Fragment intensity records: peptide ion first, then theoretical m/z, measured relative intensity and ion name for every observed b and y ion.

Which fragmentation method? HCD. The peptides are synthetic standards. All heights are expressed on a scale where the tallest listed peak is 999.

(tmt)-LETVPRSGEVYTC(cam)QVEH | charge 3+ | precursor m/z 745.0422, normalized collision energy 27
[156.08, 999] y1,
[285.12, 270] y2,
[343.25, 50] b1,
[384.19, 80] y3,
[463.29, 40] b6^2+,
[472.30, 60] b2,
[506.80, 10] b7^2+,
[512.25, 20] y4,
[573.34, 40] b3,
[599.84, 110] b9^2+,
[649.37, 170] b10^2+,
[672.28, 30] y5,
[672.41, 100] b4,
[730.90, 230] b11^2+,
[773.32, 30] y6,
[781.42, 210] b12^2+,
[861.44, 190] b13^2+,
[881.41, 20] y15^2+,
[925.47, 629] b14^2+,
[936.39, 30] y7,
[945.94, 20] y16^2+,
[975.00, 440] b15^2+,
[1035.46, 20] y8,
[1039.52, 709] b16^2+

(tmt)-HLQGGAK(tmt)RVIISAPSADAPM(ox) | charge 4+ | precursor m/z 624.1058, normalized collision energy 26
[166.05, 40] y1,
[263.11, 789] y2,
[334.14, 40] y3,
[597.38, 40] b13^3+,
[608.37, 40] b3,
[658.74, 30] b15^3+,
[682.42, 50] b16^3+,
[720.76, 589] b17^3+,
[744.44, 999] b18^3+,
[1080.64, 10] b17^2+

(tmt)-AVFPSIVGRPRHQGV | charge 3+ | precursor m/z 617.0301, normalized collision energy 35
[301.21, 368] b1,
[303.17, 105] y3,
[400.28, 526] b2,
[440.23, 237] y4,
[547.34, 999] b3,
[578.86, 473] b9^2+,
[651.87, 342] y12^2+,
[693.38, 657] y6,
[705.43, 315] b11^2+,
[725.41, 421] y13^2+,
[731.43, 736] b5,
[774.94, 263] y14^2+,
[844.51, 315] b6,
[1000.60, 131] b8

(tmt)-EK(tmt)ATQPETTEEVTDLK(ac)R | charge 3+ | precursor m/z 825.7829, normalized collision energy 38
[175.12, 350] y1,
[345.22, 80] y2,
[358.74, 90] b2^2+,
[359.21, 100] b1,
[394.26, 140] b3^2+,
[444.78, 420] b4^2+,
[458.31, 719] y3,
[508.81, 999] b5^2+,
[557.34, 40] b6^2+,
[573.34, 90] y4,
[621.86, 450] b7^2+,
[672.38, 190] b8^2+,
[674.38, 270] y5,
[716.47, 80] b2,
[722.91, 70] b9^2+,
[773.45, 220] y6,
[787.43, 80] b10^2+,
[851.95, 170] b11^2+,
[888.56, 130] b4,
[901.48, 40] b12^2+,
[902.49, 260] y7,
[1009.52, 70] b14^2+,
[1016.61, 220] b5,
[1031.54, 120] y8,
[1132.58, 150] y9,
[1151.11, 40] b16^2+,
[1233.63, 170] y10,
[1459.73, 180] y12

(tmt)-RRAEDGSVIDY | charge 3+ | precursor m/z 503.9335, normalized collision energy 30
[182.08, 619] y1,
[297.11, 500] y2,
[371.73, 30] b4^2+,
[410.19, 10] y3,
[429.24, 360] b5^2+,
[457.75, 10] b6^2+,
[501.27, 220] b7^2+,
[550.80, 999] b8^2+,
[607.35, 529] b9^2+,
[664.86, 769] b10^2+

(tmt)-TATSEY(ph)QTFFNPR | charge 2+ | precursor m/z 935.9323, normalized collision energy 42
[175.12, 440] y1,
[272.17, 999] y2,
[331.22, 629] b1,
[386.21, 210] y3,
[402.26, 450] b2,
[503.30, 330] b3,
[533.28, 200] y4,
[590.33, 230] b4,
[680.35, 160] y5,
[719.38, 599] b5,
[781.40, 100] y6,
[909.46, 40] y7,
[962.41, 170] b6,
[1090.47, 90] b7,
[1152.49, 50] y8,
[1191.51, 50] b8,
[1368.56, 50] y10,
[1540.65, 30] y12,
[1696.75, 30] b12

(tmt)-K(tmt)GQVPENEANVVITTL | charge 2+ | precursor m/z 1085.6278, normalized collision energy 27
[233.15, 30] y2,
[334.20, 30] y3,
[447.28, 20] y4,
[546.35, 10] y5,
[587.43, 20] b1,
[670.88, 50] b8^2+,
[706.40, 70] b9^2+,
[763.42, 380] b10^2+,
[772.51, 20] b3,
[812.96, 779] b11^2+,
[862.49, 999] b12^2+,
[871.58, 130] b4,
[919.03, 519] b13^2+,
[969.56, 170] b14^2+,
[1020.08, 30] b15^2+,
[1097.67, 10] b6,
[1411.79, 10] b9,
[1624.91, 10] b11